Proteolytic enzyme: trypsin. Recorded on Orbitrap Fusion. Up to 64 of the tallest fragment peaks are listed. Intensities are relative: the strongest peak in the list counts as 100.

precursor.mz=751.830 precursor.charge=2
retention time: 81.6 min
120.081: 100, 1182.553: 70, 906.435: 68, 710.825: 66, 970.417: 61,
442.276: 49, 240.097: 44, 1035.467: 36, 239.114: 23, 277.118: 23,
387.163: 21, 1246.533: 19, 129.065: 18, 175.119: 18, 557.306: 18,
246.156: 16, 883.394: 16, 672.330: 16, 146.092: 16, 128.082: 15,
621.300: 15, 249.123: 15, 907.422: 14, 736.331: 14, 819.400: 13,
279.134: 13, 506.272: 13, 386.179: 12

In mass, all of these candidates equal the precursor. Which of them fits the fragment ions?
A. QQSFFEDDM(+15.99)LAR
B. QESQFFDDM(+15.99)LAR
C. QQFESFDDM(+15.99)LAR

Pick C, QQFESFDDM(+15.99)LAR. Tally of matched b and y ions: 6 for A, 6 for B and 8 for C.

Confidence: 99%
Peak identities: 120.08 (imm. F), 175.12 (y1+), 239.11 (b2-H2O+), 240.10 (b2-NH3+), 246.16 (y2+), 249.12 (internal FE-CO), 277.12 (internal FE), 386.18 (b3-H2O+), 387.16 (b3-NH3+), 442.28 (y4-CH4SO+), 506.27 (y4+), 621.30 (y5+), 672.33 (y6-CH4SO+), 736.33 (y6+), 819.40 (y7-CH4SO+), 883.39 (y7+), 970.42 (y8+), 1035.47 (y9-CH4SO+), 1246.53 (y10+)